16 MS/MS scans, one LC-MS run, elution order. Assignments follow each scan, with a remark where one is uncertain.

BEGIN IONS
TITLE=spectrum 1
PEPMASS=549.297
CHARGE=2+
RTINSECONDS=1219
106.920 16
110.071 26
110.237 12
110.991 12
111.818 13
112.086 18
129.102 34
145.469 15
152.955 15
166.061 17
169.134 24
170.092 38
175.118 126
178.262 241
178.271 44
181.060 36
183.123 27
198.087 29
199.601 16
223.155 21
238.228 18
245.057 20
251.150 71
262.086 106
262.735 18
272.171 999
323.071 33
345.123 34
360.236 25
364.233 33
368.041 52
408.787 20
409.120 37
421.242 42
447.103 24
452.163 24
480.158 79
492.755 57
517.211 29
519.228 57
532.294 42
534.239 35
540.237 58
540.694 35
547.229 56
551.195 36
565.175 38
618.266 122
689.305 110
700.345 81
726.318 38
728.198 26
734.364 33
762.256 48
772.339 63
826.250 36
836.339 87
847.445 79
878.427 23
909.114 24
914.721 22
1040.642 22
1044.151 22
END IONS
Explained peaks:
m/z 110.071: imm. H
m/z 112.086: imm. R-NH3
m/z 175.118: y1
m/z 223.155: a2
m/z 251.150: b2
m/z 360.236: y3
m/z 364.233: b3
m/z 492.755: y8^2+
m/z 734.364: y6
m/z 847.445: y7
Call: IHLMQN[Deamidated]GKR (60%)

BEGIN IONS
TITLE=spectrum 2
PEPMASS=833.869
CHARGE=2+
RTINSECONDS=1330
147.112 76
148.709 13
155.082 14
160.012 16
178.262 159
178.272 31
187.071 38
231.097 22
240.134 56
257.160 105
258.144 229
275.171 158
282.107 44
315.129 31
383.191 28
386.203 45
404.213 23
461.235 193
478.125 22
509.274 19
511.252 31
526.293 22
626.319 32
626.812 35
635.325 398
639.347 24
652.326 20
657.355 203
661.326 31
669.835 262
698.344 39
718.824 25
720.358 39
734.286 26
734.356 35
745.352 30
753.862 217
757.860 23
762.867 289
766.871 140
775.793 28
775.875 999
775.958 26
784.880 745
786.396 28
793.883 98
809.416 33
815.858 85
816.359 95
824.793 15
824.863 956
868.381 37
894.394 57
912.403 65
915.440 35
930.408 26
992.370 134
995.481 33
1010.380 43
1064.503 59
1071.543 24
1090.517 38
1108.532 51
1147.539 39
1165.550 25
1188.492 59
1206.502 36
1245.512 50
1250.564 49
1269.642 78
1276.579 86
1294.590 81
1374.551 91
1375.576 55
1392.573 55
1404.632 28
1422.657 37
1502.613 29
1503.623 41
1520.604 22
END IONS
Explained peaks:
m/z 147.112: y1
m/z 187.071: internal-GE
m/z 231.097: b2
m/z 257.160: y2-H2O
m/z 258.144: y2-NH3
m/z 275.171: y2
m/z 315.129: internal-GEQ
m/z 383.191: internal-EPVG
m/z 386.203: y3-H2O
m/z 404.213: y3
m/z 461.235: y4
m/z 511.252: internal-PVGEQ
m/z 626.319: y11-H2O^2+
m/z 626.812: y11-NH3^2+
m/z 635.325: y11^2+
m/z 639.347: y6-H2O
m/z 657.355: y6
m/z 669.835: y12-H3PO4^2+
m/z 718.824: y12^2+
m/z 720.358: y13-H3PO4^2+
m/z 734.286: b6-H2O
m/z 784.880: precursor-H3PO4^2+
m/z 786.396: y7
m/z 824.863: precursor-H2O^2+
m/z 912.403: b8-H3PO4
m/z 915.440: y8
m/z 992.370: b8-H2O
m/z 1010.380: b8
m/z 1071.543: y9
m/z 1108.532: b10-H3PO4
m/z 1165.550: b11-H3PO4
m/z 1188.492: b10-H2O
m/z 1206.502: b10
m/z 1245.512: b11-H2O
m/z 1269.642: y11
m/z 1294.590: b12-H3PO4
m/z 1374.551: b12-H2O
m/z 1392.573: b12
m/z 1422.657: b13-H3PO4
m/z 1502.613: b13-H2O
m/z 1503.623: b13-H2O isotope
Call: ETS[Phospho]PTREEPVGEQK (99%)

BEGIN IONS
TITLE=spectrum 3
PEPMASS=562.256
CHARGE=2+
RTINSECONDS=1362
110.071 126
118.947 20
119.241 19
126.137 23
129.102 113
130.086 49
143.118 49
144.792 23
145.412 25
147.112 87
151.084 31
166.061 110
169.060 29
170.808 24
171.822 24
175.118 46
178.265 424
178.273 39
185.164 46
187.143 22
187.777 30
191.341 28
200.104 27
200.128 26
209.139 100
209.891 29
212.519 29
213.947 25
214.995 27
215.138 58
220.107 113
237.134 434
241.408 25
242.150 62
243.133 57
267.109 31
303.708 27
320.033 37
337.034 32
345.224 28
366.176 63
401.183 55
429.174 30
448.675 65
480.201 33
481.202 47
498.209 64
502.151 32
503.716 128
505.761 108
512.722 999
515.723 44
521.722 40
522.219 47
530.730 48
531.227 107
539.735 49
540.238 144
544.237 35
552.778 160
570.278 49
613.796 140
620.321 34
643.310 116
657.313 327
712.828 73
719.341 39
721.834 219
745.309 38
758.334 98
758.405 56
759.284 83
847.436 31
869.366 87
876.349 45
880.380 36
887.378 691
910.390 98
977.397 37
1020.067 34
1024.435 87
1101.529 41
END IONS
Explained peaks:
m/z 110.071: imm. H
m/z 129.102: y1-H2O
m/z 130.086: y1-NH3
m/z 147.112: y1
m/z 209.139: a2
m/z 237.134: b2
m/z 267.109: internal-HE
m/z 366.176: b3
m/z 480.201: b8-H2O^2+
m/z 481.202: b4
m/z 503.716: y8-H2O^2+
m/z 512.722: y8^2+
m/z 643.310: y5
m/z 745.309: b6
m/z 758.334: y6
m/z 869.366: y7-H2O
m/z 876.349: b7
m/z 887.378: y7
m/z 977.397: b8
m/z 1024.435: y8
Call: VHEDIEMTK and a sodium ion in place of a proton (+21.982 Da), position not fixed by the fragments (90%)

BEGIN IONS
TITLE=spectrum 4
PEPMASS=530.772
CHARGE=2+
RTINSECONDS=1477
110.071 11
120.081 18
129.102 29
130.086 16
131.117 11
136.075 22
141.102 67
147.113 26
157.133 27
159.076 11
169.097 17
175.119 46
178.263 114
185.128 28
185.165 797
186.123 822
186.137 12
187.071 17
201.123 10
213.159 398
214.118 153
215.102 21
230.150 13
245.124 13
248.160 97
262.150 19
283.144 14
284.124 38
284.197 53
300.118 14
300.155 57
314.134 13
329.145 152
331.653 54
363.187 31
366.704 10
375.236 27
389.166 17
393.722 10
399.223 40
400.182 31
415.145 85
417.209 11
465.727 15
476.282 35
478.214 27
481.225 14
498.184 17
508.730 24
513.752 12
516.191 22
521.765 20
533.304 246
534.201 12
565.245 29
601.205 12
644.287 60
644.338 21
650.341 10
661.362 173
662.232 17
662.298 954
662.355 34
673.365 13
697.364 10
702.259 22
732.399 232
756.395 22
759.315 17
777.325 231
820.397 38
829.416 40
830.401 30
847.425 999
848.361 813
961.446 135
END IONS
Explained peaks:
m/z 175.119: y1
m/z 186.123: a2
m/z 214.118: b2
m/z 245.124: y2-NH3
m/z 262.150: y2
m/z 329.145: b3
m/z 366.704: y7^2+
m/z 375.236: y3
m/z 400.182: b4
m/z 476.282: y4
m/z 521.765: precursor-H2O^2+
m/z 533.304: y5
m/z 644.338: y6-NH3
m/z 661.362: y6
m/z 732.399: y7
m/z 829.416: y8-H2O
m/z 830.401: y8-NH3
m/z 847.425: y8
Call: [Carbamidomethyl]-GVDAQGTLSR (65%)

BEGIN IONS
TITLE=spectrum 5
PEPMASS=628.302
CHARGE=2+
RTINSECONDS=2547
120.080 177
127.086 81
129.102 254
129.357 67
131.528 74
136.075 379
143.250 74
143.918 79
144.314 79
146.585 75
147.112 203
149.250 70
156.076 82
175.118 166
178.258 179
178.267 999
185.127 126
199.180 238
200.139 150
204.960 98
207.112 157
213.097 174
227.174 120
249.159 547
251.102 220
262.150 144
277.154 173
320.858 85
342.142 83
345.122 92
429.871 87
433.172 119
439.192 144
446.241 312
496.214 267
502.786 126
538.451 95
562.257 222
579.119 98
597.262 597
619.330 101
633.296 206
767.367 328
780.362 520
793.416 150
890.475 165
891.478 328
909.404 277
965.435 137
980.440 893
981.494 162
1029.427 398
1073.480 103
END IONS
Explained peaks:
m/z 156.076: y1
m/z 199.180: a2
m/z 213.097: y2
m/z 227.174: b2
m/z 342.142: y3
m/z 433.172: internal-LDM[Oxidation]G
m/z 439.192: y4
m/z 496.214: y5
m/z 597.262: y6
m/z 767.367: y8
m/z 965.435: y10-CH4SO
m/z 1029.427: y10
Call: ILDM[Oxidation]GITGPEGH (99%)

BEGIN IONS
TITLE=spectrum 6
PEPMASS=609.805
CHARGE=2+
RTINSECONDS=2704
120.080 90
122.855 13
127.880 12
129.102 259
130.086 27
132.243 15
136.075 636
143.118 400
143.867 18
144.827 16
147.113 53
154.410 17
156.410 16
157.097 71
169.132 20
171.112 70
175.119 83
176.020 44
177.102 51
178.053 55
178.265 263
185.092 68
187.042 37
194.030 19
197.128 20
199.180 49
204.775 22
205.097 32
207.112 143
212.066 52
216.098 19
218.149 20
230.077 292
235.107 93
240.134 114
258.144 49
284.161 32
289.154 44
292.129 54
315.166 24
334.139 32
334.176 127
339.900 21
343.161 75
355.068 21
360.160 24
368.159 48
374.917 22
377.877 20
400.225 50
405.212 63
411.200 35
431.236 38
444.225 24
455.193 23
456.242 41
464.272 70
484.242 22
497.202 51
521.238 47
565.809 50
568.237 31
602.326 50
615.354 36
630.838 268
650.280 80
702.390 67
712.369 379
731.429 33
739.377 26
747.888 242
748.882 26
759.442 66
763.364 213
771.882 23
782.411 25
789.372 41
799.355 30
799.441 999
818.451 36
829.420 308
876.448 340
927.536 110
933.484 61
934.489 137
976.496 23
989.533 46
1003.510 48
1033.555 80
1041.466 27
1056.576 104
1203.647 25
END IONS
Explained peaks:
m/z 129.102: y1-H2O
m/z 130.086: y1-NH3
m/z 147.113: y1
m/z 212.066: b2-H2O
m/z 218.149: y2
m/z 230.077: b2
m/z 315.166: a3
m/z 343.161: b3
m/z 456.242: b4
m/z 521.238: y4
m/z 650.280: y5
m/z 763.364: y6
m/z 876.448: y7
m/z 989.533: y8
Call: DNILIEC[Carbamidomethyl]E[Methyl]AK (90%)

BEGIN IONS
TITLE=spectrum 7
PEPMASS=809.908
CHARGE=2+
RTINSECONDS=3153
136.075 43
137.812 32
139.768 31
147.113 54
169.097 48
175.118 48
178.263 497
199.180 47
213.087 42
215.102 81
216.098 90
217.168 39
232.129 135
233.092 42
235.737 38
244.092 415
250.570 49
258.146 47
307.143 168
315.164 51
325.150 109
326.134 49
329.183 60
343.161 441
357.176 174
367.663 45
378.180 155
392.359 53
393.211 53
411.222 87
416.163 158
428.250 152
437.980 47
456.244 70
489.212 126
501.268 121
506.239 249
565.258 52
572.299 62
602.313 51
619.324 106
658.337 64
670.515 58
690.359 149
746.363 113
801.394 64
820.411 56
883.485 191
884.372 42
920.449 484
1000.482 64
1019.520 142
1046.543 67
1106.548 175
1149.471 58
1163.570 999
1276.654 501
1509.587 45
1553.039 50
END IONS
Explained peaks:
m/z 147.113: y1
m/z 215.102: b2
m/z 216.098: internal-N[Deamidated]Q-CO
m/z 244.092: internal-N[Deamidated]Q
m/z 258.146: internal-IGS
m/z 307.143: y2
m/z 315.164: a3
m/z 325.150: b3-H2O
m/z 326.134: b3-NH3
m/z 343.161: b3
m/z 357.176: internal-N[Deamidated]QI
m/z 378.180: y3
m/z 428.250: a4
m/z 456.244: b4
m/z 489.212: y4-NH3
m/z 506.239: y4
m/z 619.324: y5
m/z 690.359: y6
m/z 801.394: precursor-NH3^2+
m/z 920.449: y8
m/z 1019.520: y9
m/z 1106.548: y10
m/z 1163.570: y11
m/z 1276.654: y12
Call: VN[Deamidated]QIGSVTEAIQAC[Carbamidomethyl]K (95%)

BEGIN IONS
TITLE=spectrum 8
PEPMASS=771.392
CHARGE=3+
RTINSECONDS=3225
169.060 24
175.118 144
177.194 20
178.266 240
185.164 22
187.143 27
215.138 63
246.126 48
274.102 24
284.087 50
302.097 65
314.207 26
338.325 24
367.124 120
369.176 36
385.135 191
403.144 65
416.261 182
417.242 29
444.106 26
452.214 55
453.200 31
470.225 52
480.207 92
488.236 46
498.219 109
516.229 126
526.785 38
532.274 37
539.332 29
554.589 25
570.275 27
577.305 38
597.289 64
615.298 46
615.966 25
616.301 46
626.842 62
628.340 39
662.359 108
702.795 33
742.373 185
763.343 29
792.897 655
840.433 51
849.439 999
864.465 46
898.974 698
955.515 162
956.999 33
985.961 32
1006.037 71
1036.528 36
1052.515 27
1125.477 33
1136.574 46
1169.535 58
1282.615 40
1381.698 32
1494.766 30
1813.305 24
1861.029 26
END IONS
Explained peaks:
m/z 169.060: b2-H2O
m/z 175.118: y1
m/z 187.143: internal-TL-CO
m/z 215.138: internal-TL
m/z 274.102: a3
m/z 284.087: b3-H2O
m/z 302.097: b3
m/z 314.207: internal-TLV
m/z 385.135: b4-H2O
m/z 403.144: b4
m/z 416.261: y3
m/z 488.236: a5
m/z 498.219: b5-H2O
m/z 516.229: b5
m/z 526.785: y9^2+
m/z 577.305: y10^2+
m/z 597.289: b6-H2O
m/z 615.298: b6
m/z 626.842: y11^2+
m/z 628.340: y5
m/z 662.359: y12^2+
m/z 742.373: y13^2+
m/z 792.897: y14^2+
m/z 840.433: y15-H2O^2+
m/z 849.439: y15^2+
m/z 864.465: y7-NH3
m/z 898.974: y16^2+
m/z 955.515: y17^2+
m/z 1006.037: y18^2+
m/z 1136.574: y10-NH3
Call: EGDTLVLTC[Carbamidomethyl]AVTGNPRPN[Deamidated]QIR (90%); EGDTLVLTC[Carbamidomethyl]AVTGNPRPNQ[Deamidated]IR (5%)

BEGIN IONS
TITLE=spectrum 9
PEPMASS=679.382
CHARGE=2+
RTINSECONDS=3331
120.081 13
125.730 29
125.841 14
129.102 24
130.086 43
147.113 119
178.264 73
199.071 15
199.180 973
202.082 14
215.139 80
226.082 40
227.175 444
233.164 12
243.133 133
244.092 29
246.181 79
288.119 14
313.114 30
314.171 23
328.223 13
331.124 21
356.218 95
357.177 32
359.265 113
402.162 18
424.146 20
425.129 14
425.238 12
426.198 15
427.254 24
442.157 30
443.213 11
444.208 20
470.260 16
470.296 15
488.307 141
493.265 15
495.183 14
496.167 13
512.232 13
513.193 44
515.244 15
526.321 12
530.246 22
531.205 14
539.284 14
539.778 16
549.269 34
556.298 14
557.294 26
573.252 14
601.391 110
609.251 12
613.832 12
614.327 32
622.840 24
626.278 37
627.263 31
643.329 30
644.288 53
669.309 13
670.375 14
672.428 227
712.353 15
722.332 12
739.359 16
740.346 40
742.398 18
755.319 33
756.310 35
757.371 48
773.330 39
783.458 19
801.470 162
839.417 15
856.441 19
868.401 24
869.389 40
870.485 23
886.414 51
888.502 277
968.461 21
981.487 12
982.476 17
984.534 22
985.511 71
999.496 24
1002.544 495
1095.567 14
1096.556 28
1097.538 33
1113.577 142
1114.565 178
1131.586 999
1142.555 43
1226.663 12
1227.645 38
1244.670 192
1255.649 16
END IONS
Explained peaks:
m/z 129.102: y1-H2O
m/z 130.086: y1-NH3
m/z 147.113: y1
m/z 199.180: a2
m/z 202.082: internal-NS
m/z 215.139: internal-LE-CO
m/z 226.082: internal-EN-H2O
m/z 227.175: b2
m/z 243.133: internal-LE
m/z 244.092: internal-EN
m/z 246.181: y2
m/z 288.119: internal-SEA
m/z 313.114: internal-ENS-H2O
m/z 314.171: internal-EAL
m/z 328.223: a3
m/z 331.124: internal-ENS
m/z 356.218: b3
m/z 357.177: internal-LEN
m/z 359.265: y3
m/z 402.162: internal-NSEA
m/z 427.254: internal-ALEL
m/z 443.213: internal-EALE
m/z 444.208: internal-LENS
m/z 470.260: b4
m/z 470.296: y4-H2O
m/z 488.307: y4
m/z 493.265: y9-NH3^2+
m/z 539.284: b5-H2O
m/z 557.294: b5
m/z 601.391: y5
m/z 613.832: y11-H2O^2+
m/z 614.327: y11-NH3^2+
m/z 622.840: y11^2+
m/z 669.309: b6-NH3
m/z 670.375: precursor-H2O^2+
m/z 672.428: y6
m/z 739.359: b7-H2O
m/z 740.346: b7-NH3
m/z 757.371: b7
m/z 783.458: y7-H2O
m/z 801.470: y7
m/z 870.485: y8-H2O
m/z 888.502: y8
m/z 981.487: b9-H2O
m/z 982.476: b9-NH3
m/z 984.534: y9-H2O
m/z 985.511: y9-NH3
m/z 999.496: b9
m/z 1002.544: y9
m/z 1113.577: y10-H2O
m/z 1114.565: y10-NH3
m/z 1131.586: y10
m/z 1226.663: y11-H2O
m/z 1227.645: y11-NH3
m/z 1244.670: y11
Call: ILENSEALELVK (99%)

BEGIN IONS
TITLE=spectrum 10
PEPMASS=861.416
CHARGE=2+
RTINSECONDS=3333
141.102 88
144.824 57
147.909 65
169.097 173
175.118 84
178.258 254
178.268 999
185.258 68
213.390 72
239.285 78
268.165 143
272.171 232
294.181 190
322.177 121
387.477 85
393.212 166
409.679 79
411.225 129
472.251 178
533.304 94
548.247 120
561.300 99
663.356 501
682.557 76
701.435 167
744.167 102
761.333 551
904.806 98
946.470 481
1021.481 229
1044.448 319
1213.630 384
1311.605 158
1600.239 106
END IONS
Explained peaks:
m/z 141.102: internal-AP-CO
m/z 169.097: internal-AP
m/z 175.118: y1
m/z 268.165: internal-PAV
m/z 272.171: y2
m/z 322.177: b3-H2O
m/z 393.212: b4-H2O
m/z 411.225: b4
m/z 561.300: b6-H2O
m/z 663.356: y7-H3PO4
m/z 761.333: y7
m/z 946.470: y10-H3PO4
m/z 1044.448: y10
m/z 1213.630: y13-H3PO4
m/z 1311.605: y13
Call: EPLAPAVPADPGPAS[Phospho]PR (85%)

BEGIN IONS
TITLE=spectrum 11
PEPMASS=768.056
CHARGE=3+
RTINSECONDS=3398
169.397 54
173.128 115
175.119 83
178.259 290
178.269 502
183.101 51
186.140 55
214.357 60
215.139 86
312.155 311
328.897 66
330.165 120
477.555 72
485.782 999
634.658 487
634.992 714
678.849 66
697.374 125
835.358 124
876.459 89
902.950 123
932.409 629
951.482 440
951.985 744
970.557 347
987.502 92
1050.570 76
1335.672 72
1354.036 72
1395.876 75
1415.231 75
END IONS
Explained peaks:
m/z 175.119: y1
m/z 215.139: internal-TL
m/z 312.155: b3-H2O
m/z 330.165: b3
m/z 485.782: y8^2+
m/z 697.374: y13^2+
m/z 902.950: y17^2+
m/z 951.482: y18^2+
m/z 951.985: y18^2+ isotope
m/z 970.557: y8
Call: DTLAPPQAN[Deamidated]GGPPDPGFLRPQR (90%)

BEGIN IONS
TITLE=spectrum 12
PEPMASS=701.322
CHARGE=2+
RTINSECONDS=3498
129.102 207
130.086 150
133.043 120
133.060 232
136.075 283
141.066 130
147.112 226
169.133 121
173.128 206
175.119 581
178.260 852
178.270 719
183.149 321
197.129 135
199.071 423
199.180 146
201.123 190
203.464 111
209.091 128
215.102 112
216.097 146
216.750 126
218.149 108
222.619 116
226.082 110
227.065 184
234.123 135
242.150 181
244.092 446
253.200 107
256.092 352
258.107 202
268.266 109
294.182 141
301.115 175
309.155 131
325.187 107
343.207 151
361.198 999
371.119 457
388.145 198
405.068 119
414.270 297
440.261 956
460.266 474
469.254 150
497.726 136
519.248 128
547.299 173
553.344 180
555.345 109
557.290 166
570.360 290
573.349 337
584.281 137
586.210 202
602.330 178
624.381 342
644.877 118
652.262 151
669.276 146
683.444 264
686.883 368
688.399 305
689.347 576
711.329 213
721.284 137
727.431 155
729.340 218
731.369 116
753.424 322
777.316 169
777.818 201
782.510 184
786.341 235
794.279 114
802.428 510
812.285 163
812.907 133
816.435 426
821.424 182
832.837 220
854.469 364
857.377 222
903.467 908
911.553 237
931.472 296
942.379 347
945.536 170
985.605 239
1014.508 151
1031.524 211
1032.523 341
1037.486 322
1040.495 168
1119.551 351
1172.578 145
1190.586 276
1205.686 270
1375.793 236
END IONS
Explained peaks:
m/z 175.119: y1
m/z 199.071: b2
m/z 256.092: b3
m/z 301.115: internal-GDQ
m/z 361.198: y2
m/z 371.119: b4
m/z 388.145: internal-GDQS
m/z 460.266: y3
m/z 573.349: y4
m/z 586.210: b6
m/z 816.435: y6
m/z 903.467: y7
m/z 942.379: b9
m/z 1014.508: y8-NH3
m/z 1031.524: y8
Call: TN[Ammonia-loss]GDQSDQLVWR (65%)

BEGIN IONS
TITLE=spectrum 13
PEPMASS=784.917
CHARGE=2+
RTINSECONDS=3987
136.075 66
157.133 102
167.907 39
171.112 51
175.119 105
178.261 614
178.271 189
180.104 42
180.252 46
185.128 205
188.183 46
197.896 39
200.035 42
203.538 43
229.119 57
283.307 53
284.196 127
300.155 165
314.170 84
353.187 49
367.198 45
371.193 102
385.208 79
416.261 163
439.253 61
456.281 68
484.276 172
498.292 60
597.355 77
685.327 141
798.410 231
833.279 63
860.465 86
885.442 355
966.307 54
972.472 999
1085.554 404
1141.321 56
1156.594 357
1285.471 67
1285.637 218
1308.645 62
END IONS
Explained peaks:
m/z 157.133: a2
m/z 171.112: internal-AV
m/z 175.119: y1
m/z 185.128: b2
m/z 229.119: internal-VE
m/z 284.196: b3
m/z 300.155: internal-AVE
m/z 314.170: internal-EAL
m/z 371.193: internal-AVEA
m/z 416.261: y4
m/z 456.281: a5
m/z 484.276: b5
m/z 597.355: b6
m/z 685.327: y7
m/z 798.410: y8
m/z 885.442: y9
m/z 972.472: y10
m/z 1085.554: y11
m/z 1156.594: y12
m/z 1285.637: y13
Call: LAVEALSSLD[Dehydrated]GDLAGR (45%); LAVEALSSLDGD[Dehydrated]LAGR (45%)

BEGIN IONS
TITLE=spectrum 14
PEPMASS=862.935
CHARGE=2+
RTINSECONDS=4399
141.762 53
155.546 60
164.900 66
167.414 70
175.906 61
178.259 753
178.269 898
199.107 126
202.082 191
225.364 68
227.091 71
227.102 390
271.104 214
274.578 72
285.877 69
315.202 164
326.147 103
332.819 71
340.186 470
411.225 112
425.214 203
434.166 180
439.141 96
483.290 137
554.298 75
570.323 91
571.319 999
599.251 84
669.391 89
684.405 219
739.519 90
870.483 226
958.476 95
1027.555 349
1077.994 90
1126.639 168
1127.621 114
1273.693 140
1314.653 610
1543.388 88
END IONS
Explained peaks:
m/z 199.107: a2
m/z 227.102: b2
m/z 315.202: y3
m/z 340.186: b3
m/z 411.225: b4
m/z 483.290: y5
m/z 570.323: y6
m/z 669.391: y7
m/z 958.476: y10
m/z 1314.653: y14
Call: PELAPSTADSSVSPAPAK (90%)

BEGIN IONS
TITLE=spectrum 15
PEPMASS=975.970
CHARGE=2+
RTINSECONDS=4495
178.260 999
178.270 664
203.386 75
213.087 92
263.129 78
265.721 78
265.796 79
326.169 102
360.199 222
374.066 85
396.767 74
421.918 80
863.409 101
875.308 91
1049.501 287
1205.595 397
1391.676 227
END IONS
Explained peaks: none
Call: none found

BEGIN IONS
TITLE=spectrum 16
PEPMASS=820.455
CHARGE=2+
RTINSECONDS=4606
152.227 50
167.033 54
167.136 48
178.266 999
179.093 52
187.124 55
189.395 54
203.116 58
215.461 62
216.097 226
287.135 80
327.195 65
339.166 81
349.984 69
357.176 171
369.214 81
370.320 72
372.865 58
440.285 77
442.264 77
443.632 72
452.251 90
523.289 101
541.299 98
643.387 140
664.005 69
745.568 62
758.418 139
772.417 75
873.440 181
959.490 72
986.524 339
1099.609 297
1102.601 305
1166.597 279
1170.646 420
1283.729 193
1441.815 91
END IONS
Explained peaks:
m/z 339.166: b4-H2O
m/z 357.176: b4
m/z 369.214: internal-PSAL
m/z 452.251: b5-H2O
m/z 523.289: b6-H2O
m/z 541.299: b6
m/z 643.387: y6
m/z 758.418: y7
m/z 873.440: y8
m/z 986.524: y9
m/z 1099.609: y10
m/z 1170.646: y11
m/z 1283.729: y12
Call: TPSALAILDN[Deamidated]ANVLAR (95%)

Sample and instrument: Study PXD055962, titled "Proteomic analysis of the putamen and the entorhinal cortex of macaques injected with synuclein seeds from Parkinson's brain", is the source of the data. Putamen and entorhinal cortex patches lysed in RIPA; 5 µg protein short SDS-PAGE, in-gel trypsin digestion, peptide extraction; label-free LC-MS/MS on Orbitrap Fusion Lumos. Digestion of the proteins employed trypsin. MS instrument: Orbitrap Fusion Lumos | fragmentation: HCD.